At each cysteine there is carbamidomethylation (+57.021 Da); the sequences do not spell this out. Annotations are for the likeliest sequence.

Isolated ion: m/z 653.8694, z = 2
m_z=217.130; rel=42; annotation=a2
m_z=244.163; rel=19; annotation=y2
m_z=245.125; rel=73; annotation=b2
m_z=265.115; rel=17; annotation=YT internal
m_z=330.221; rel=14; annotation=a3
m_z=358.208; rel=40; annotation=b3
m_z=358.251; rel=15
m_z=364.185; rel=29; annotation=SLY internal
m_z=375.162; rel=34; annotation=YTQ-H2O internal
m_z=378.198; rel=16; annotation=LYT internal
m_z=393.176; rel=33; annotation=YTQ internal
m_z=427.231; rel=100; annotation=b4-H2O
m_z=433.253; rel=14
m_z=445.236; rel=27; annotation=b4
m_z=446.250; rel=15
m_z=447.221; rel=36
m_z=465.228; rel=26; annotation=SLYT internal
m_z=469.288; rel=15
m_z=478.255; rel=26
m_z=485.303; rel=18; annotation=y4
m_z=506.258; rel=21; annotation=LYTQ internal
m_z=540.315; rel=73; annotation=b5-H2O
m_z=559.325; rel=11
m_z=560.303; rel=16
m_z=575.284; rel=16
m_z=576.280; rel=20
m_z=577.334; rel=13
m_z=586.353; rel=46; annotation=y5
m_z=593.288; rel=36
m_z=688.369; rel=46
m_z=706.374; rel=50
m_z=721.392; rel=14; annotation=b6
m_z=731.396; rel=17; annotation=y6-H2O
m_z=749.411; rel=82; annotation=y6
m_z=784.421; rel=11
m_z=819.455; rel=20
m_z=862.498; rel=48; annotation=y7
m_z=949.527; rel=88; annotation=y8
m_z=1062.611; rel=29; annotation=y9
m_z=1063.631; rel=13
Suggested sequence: [Delta:H(2)C(2)]-FALSLYTQLPK 90%
Modified residues: an acetaldehyde adduct on the N-terminus
Calculated mass: 1305.7333 Da
Mass error: -6.9 ppm
Protein: Serine (or cysteine) peptidase inhibitor, clade A (alpha-1 antiproteinase, antitrypsin), member 16 (Serpina16, D3Z660)
Position in protein: 50-60
Neutral mass: 1305.724 Da
Order not fixed by the main ion series: F1-A2, Q8-L9, P10-K11

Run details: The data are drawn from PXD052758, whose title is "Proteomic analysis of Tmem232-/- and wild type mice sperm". Sample species: Mus musculus. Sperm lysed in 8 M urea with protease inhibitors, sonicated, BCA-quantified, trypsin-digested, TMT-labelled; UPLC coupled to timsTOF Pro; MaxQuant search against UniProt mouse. Sample conditions: material: sperm from caudal epididymis; time: 8 weeks old; multiplexed genotypes: Tmem232 knockout and wild type. Digestion: trypsin. MS instrument: timsTOF Pro. Where isotope peaks gave a fragment's charge, it was converted to its singly charged m/z.